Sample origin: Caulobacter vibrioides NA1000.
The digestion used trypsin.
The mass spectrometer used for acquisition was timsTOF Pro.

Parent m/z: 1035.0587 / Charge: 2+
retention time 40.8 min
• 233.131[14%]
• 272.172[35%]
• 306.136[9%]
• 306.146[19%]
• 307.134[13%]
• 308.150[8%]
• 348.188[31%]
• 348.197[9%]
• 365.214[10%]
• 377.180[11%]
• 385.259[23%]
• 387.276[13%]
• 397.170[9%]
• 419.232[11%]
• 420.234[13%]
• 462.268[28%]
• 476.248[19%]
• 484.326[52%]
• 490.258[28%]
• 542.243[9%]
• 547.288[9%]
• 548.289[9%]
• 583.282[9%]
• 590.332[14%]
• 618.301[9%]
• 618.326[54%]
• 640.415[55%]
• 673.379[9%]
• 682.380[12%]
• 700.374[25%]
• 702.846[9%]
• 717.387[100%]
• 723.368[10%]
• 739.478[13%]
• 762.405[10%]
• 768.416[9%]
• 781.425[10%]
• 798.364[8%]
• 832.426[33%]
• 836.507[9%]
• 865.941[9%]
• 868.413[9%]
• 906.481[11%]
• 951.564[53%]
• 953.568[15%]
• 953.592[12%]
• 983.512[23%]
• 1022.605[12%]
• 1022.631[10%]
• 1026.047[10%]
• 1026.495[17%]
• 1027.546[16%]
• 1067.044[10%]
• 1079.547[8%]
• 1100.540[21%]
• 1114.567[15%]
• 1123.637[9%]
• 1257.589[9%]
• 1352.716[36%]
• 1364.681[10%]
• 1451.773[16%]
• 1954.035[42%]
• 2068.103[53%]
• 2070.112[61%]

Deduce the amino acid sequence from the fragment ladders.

Charge 2+ and m/z 1035.0587 put the neutral mass of the precursor at 2068.103 Da.

Take water plus a proton (19.018) as the start and read the y series from the C-terminus:
y2 272.172: +253.154 = a gap, perhaps P + R
y3 385.259: +113.087 = L/I
y4 484.326: +99.067 = V
y 640.415: +156.089 = a gap, perhaps R, or G + V
y 739.478: +99.063 = V
y 951.564: +212.086 = a gap, perhaps D + P
y 1022.605: +71.041 = A
y 1123.637: +101.032 = T
y 1352.716: +229.079 = a gap, perhaps D + N
y 1451.773: +99.057 = V
Beyond the last y ion, up to the whole peptide (MH+): 617.34 = a stretch that the mass alone does not identify

b series, reading in from the N-terminus, initial value a proton (1.007):
b 306.146: +305.139 = a stretch that the mass alone does not identify
b 419.232: +113.086 = L/I
b 490.258: +71.026 = A
b 618.326: +128.068 = Q
b 717.387: +99.061 = V
b 832.426: +115.039 = D
b 1954.035: +1121.609 = a stretch that the mass alone does not identify
Subtracting water and the last b ion from MH+: 97.06 = P

b 832.426 plus y 1123.637 differs from the neutral mass plus two protons by 114.05 = tentatively N, or G + G
b 1954.035 plus y 272.172 differs from the neutral mass plus two protons by 156.09 = R

Sequence with mass gaps: [305.139 Da]LAQVD[114.05 Da]TA[212.086 Da]V[156.089 Da]VLRP. L stands for leucine or isoleucine, which have the same mass.

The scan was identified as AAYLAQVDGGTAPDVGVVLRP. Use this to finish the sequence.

The gap of 305.139 is AAY, calculated 305.138.
The gap of 114.05 is GG, calculated 114.043.
The gap of 212.086 is PD, calculated 212.080.
The gap of 156.089 is GV, calculated 156.090.
Its calculated mass is 2068.095 Da, and the precursor gives 2068.103.

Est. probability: 99%
Annotated peaks: 272.17 y(2), 385.26 y(3), 484.33 y(4), 640.42 y(6), 739.48 y(7), 951.56 y(9), 1022.61 y(10), 1123.64 y(11), 1352.72 y(14), 1451.77 y(15), 306.15 b(3), 419.23 b(4), 490.26 b(5), 618.33 b(6), 717.39 b(7), 832.43 b(8), 1954.04 b(20), 836.51 y(8)-H2O, 781.43 y(16)-H2O^2, 700.37 b(7)-NH3, 1100.54 b(12)-H2O, 590.33 a(6), 1026.05 precursor-H2O^2, 476.25 int. YLAQ